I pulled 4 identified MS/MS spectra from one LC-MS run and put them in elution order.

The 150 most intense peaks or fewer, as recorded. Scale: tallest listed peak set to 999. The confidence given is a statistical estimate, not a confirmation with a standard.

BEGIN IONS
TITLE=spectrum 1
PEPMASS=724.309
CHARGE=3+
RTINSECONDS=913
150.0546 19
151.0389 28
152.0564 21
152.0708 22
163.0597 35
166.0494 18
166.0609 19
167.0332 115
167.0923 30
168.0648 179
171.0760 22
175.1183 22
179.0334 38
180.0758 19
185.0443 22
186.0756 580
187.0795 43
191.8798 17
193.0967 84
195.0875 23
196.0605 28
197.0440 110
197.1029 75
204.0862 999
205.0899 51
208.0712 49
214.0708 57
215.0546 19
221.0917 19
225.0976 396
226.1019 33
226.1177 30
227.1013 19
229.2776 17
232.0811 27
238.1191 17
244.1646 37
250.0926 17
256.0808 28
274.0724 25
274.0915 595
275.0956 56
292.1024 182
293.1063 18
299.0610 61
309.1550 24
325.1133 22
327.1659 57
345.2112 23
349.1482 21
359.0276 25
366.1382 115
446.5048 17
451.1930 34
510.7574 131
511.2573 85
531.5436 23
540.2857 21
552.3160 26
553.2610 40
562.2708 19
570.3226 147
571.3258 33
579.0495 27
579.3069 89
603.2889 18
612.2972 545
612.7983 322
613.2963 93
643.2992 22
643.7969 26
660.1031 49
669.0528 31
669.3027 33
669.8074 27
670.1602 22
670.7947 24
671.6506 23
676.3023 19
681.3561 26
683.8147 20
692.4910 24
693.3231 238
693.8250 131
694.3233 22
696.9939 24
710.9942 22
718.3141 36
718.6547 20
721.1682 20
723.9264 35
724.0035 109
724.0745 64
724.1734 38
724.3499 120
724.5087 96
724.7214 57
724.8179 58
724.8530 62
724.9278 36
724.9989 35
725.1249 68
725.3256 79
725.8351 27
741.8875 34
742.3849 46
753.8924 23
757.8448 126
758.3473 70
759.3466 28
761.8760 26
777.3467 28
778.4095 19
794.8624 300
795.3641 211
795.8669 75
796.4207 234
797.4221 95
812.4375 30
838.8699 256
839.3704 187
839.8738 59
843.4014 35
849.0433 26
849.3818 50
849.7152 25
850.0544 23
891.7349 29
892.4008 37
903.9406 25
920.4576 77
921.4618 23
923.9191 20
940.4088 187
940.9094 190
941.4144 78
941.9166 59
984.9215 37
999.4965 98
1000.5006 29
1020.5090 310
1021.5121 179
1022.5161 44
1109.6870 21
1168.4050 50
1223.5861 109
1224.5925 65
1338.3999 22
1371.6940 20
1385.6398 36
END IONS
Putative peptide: SHPEPQTPK + O-linked sugar of composition HexNAc2Hex1NeuAc2 (+1150.402 Da) (site open) 90%
Peaks accounted for: HexNAc-2H2O (168.0648), HexNAc-H2O (186.0756), HexNAc-H2O isotope (187.0795), a2+ (197.1029), HexNAc (204.0862), HexNAc isotope (205.0899), b2+ (225.0976), b2+ isotope (226.1019), int PQ (226.1177), int PE (227.1013), y2+ (244.1646), NeuAc-H2O (274.0915), NeuAc-H2O isotope (275.0956), NeuAc (292.1024), NeuAc isotope (293.1063), int PQT-H2O (309.1550), int PQT (327.1659), y3+ (345.2112), HexHexNAc (366.1382), b4+ (451.1930), Y0++ (510.7574), Y0++ isotope (511.2573), y5-H2O+ (552.3160), int PEPQT (553.2610), y5+ (570.3226), y5+ isotope (571.3258), Y1++ (612.2972), Y1++ isotope (612.7983), Y1++ 2nd isotope (613.2963), b6+ (676.3023), y6-H2O+ (681.3561), b7+ (777.3467), y7-H2O+ (778.4095), y7+ (796.4207), y7+ isotope (797.4221), Y0+ (1020.5090), Y0+ isotope (1021.5121), Y0+ 2nd isotope (1022.5161), Y1+ (1223.5861), Y1+ isotope (1224.5925)

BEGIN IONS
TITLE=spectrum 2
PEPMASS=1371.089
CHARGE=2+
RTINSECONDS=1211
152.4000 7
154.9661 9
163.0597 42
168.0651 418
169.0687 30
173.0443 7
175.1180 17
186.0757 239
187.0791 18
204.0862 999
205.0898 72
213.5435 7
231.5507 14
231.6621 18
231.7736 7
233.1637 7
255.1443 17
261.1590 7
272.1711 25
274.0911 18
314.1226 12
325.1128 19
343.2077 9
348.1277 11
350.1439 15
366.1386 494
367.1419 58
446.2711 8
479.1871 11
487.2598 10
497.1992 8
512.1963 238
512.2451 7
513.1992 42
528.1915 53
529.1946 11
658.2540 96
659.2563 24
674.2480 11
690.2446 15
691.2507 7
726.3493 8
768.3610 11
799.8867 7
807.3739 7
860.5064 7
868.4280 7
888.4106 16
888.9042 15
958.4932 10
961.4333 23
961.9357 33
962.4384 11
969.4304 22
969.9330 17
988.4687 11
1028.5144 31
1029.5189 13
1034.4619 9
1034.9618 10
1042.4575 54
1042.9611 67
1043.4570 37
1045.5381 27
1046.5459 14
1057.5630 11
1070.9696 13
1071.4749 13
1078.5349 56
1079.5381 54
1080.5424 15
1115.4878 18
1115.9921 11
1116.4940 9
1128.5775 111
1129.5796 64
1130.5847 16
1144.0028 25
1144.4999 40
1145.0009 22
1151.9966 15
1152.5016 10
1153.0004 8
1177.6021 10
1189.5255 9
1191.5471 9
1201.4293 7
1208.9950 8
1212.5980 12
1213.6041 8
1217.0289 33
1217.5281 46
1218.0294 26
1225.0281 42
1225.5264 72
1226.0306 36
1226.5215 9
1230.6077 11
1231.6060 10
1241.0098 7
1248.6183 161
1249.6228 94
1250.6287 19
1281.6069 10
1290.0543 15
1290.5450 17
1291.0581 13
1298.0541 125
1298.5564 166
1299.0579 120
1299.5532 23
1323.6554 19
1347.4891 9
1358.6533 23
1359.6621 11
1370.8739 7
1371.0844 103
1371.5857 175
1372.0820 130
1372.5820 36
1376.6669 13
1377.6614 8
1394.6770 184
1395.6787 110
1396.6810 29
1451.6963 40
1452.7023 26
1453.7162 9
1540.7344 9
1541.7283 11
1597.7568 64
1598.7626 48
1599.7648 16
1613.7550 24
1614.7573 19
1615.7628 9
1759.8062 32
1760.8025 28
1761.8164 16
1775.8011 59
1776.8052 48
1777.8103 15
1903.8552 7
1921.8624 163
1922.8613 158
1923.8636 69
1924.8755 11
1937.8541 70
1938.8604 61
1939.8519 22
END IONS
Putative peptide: FLPSNGSAPR, glycosylated (about 1696 Da of glycan, composition uncertain) 90%
Peaks accounted for: HexNAc-2H2O (168.0651), HexNAc-2H2O isotope (169.0687), y1+ (175.1180), HexNAc-H2O (186.0757), HexNAc-H2O isotope (187.0791), HexNAc (204.0862), HexNAc isotope (205.0898), y2-NH3+ (255.1443), y2+ (272.1711), HexHexNAc (366.1386), HexHexNAc isotope (367.1419), HexHexNAcFuc (512.1963), HexHexNAcFuc isotope (513.1992), Hex2HexNAc (528.1915), Hex2HexNAc isotope (529.1946), y8-NH3+ (768.3610), Y4++ (888.4106), Y4++ isotope (888.9042), Y5++ (969.4304), Y5++ isotope (969.9330), Y0+ (1045.5381), Y0+ isotope (1046.5459), Y1+ (1248.6183), Y1+ isotope (1249.6228), Y1+ 2nd isotope (1250.6287), p++ (1371.0844), p++ isotope (1371.5857), p++ 2nd isotope (1372.0820), p++ 3rd isotope (1372.5820), Y1+Fuc+ (1394.6770), Y1+Fuc+ isotope (1395.6787), Y1+Fuc+ 2nd isotope (1396.6810), Y2+ (1451.6963), Y2+ isotope (1452.7023), Y2+ 2nd isotope (1453.7162), Y2+Fuc+ (1597.7568), Y2+Fuc+ isotope (1598.7626), Y2+Fuc+ 2nd isotope (1599.7648), Y3+ (1613.7550), Y3+ isotope (1614.7573), Y3+ 2nd isotope (1615.7628), Y4+ (1775.8011), Y4+ isotope (1776.8052), Y4+ 2nd isotope (1777.8103), Y5+ (1937.8541), Y5+ isotope (1938.8604), Y5+ 2nd isotope (1939.8519)

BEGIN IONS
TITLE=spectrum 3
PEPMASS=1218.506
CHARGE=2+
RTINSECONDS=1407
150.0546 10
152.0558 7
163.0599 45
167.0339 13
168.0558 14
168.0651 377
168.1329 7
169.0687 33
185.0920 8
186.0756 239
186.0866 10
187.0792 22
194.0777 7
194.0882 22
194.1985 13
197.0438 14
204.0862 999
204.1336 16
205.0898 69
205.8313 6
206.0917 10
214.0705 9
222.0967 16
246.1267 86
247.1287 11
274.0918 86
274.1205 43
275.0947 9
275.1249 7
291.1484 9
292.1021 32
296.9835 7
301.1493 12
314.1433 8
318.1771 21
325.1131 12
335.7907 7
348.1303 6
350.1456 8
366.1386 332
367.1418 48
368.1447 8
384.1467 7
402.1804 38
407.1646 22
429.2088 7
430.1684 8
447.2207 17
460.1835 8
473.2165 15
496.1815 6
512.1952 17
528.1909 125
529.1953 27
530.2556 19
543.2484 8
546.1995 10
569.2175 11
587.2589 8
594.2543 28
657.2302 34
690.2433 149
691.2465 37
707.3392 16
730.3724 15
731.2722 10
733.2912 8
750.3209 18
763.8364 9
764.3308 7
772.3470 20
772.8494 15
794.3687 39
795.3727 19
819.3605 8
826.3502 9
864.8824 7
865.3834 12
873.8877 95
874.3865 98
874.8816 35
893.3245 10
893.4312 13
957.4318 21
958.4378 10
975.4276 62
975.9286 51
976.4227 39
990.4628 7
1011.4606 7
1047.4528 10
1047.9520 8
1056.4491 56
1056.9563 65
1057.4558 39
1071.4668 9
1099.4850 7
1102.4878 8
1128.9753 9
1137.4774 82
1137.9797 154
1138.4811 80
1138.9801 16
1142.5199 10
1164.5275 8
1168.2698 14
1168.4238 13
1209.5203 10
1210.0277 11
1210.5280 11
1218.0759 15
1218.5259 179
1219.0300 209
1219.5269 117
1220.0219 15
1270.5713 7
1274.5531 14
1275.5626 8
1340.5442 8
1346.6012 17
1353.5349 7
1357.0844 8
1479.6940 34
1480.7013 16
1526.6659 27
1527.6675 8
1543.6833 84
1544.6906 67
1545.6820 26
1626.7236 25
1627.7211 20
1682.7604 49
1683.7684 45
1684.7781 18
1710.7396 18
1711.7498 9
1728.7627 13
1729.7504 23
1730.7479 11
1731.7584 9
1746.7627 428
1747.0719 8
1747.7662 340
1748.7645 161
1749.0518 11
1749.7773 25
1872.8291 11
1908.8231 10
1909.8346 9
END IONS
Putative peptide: C[Carbamidomethyl]IQANYSLM[Oxidation]ENGK plus an N-glycan near 892 Da; its composition is open 90%
Peaks accounted for: HexNAc-2H2O (168.0651), HexNAc-2H2O isotope (169.0687), HexNAc-H2O (186.0756), int AN (186.0866), HexNAc-H2O isotope (187.0792), HexNAc (204.0862), y2+ (204.1336), HexNAc isotope (205.0898), HexNAc 2nd isotope (206.0917), a2+ (246.1267), a2+ isotope (247.1287), b2+ (274.1205), b2+ isotope (275.1249), y3-NH3+ (301.1493), int QAN (314.1433), y3+ (318.1771), HexHexNAc (366.1386), HexHexNAc isotope (367.1418), HexHexNAc 2nd isotope (368.1447), b3+ (402.1804), y4-H2O+ (429.2088), y4+ (447.2207), b4+ (473.2165), Hex2HexNAc (528.1909), Hex2HexNAc isotope (529.1953), y5-CH4SO+ (530.2556), y5+ (594.2543), y6+ (707.3392), y7-CH4SO+ (730.3724), b6+ (750.3209), Y0++ (772.3470), Y0++ isotope (772.8494), y7+ (794.3687), y7+ isotope (795.3727), Y1++ (873.8877), Y1++ isotope (874.3865), Y1++ 2nd isotope (874.8816), y8-CH4SO+ (893.4312), y8+ (957.4318), y8+ isotope (958.4378), Y2++ (975.4276), Y2++ isotope (975.9286), Y2++ 2nd isotope (976.4227), Y3++ (1056.4491), Y3++ isotope (1056.9563), Y3++ 2nd isotope (1057.4558), Y4++ (1137.4774), Y4++ isotope (1137.9797), Y4++ 2nd isotope (1138.4811), Y4++ 3rd isotope (1138.9801), y10+ (1142.5199), Y0+ (1543.6833), Y0+ isotope (1544.6906), Y0+ 2nd isotope (1545.6820), Y1+ (1746.7627), Y1+ isotope (1747.7662), Y1+ 2nd isotope (1748.7645), Y1+ 3rd isotope (1749.7773)

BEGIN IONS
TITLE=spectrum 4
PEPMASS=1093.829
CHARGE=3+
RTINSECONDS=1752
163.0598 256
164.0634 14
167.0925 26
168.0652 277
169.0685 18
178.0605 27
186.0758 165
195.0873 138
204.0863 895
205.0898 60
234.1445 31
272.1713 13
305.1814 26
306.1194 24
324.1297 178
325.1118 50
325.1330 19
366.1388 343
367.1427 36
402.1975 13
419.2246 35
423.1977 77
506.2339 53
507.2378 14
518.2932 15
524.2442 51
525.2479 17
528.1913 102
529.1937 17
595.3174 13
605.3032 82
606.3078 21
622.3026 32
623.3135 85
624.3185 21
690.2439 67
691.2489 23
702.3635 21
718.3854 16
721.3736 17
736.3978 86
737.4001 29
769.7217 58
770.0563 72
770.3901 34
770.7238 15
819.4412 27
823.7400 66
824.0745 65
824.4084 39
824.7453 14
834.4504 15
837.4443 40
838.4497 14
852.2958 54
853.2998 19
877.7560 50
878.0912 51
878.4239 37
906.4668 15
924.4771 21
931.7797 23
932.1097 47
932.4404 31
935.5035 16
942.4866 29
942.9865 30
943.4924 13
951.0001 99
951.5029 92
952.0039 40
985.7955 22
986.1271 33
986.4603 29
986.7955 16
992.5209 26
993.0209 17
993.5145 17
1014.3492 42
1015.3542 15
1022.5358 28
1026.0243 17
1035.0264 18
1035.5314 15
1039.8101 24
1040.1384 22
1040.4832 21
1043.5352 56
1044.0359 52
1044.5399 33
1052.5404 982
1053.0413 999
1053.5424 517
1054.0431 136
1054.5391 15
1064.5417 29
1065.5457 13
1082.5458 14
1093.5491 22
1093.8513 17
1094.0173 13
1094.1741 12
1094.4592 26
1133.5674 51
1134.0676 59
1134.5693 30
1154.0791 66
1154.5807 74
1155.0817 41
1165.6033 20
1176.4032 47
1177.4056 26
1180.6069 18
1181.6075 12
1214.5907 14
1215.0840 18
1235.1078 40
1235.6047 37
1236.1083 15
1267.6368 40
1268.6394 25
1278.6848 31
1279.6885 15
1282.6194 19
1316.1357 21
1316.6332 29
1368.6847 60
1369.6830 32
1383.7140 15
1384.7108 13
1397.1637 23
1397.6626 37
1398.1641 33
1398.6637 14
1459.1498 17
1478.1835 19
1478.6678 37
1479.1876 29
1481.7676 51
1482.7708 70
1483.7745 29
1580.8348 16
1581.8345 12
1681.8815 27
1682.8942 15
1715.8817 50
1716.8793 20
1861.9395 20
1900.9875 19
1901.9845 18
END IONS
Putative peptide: GHEVTVLTSSASTLVN[Glycan:HexNAc2Hex6]ASK 90%
Peaks accounted for: a2+ (167.0925), HexNAc-2H2O (168.0652), HexNAc-2H2O isotope (169.0685), HexNAc-H2O (186.0758), b2+ (195.0873), HexNAc (204.0863), HexNAc isotope (205.0898), y2+ (234.1445), y3+ (305.1814), b3-H2O+ (306.1194), b3+ (324.1297), b3+ isotope (325.1330), HexHexNAc (366.1388), HexHexNAc isotope (367.1427), y4-NH3+ (402.1975), y4+ (419.2246), b4+ (423.1977), b5-H2O+ (506.2339), b5-H2O+ isotope (507.2378), y5+ (518.2932), b5+ (524.2442), b5+ isotope (525.2479), Hex2HexNAc (528.1913), Hex2HexNAc isotope (529.1937), a6+ (595.3174), b6-H2O+ (605.3032), b6-H2O+ isotope (606.3078), b6+ (623.3135), b6+ isotope (624.3185), b7-H2O+ (718.3854), b7+ (736.3978), b7+ isotope (737.4001), Y2+++ (769.7217), Y2+++ isotope (770.0563), Y2+++ 2nd isotope (770.3901), Y2+++ 3rd isotope (770.7238), Y3+++ (823.7400), Y3+++ isotope (824.0745), Y3+++ 2nd isotope (824.4084), Y3+++ 3rd isotope (824.7453), b8+ (837.4443), b8+ isotope (838.4497), Y4+++ (877.7560), Y4+++ isotope (878.0912), Y4+++ 2nd isotope (878.4239), b9-H2O+ (906.4668), b9+ (924.4771), Y5+++ (931.7797), Y5+++ isotope (932.1097), Y5+++ 2nd isotope (932.4404), Y0++ (951.0001), Y0++ isotope (951.5029), Y0++ 2nd isotope (952.0039), Y1++ (1052.5404), Y1++ isotope (1053.0413), Y1++ 2nd isotope (1053.5424), Y1++ 3rd isotope (1054.0431), b11+ (1082.5458), Y2++ (1154.0791), Y2++ isotope (1154.5807), Y2++ 2nd isotope (1155.0817), y12+ (1165.6033), Y3++ (1235.1078), Y3++ isotope (1235.6047), Y3++ 2nd isotope (1236.1083), y13+ (1278.6848), y13+ isotope (1279.6885), Y4++ (1316.1357), Y4++ isotope (1316.6332), b14+ (1383.7140), b14+ isotope (1384.7108), Y5++ (1397.1637), Y5++ isotope (1397.6626), Y5++ 2nd isotope (1398.1641), Y5++ 3rd isotope (1398.6637), b15+ (1482.7708), b15+ isotope (1483.7745), Y0+ (1900.9875), Y0+ isotope (1901.9845)

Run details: Protease for the digest: trypsin. Tandem mass spectra were obtained by HCD.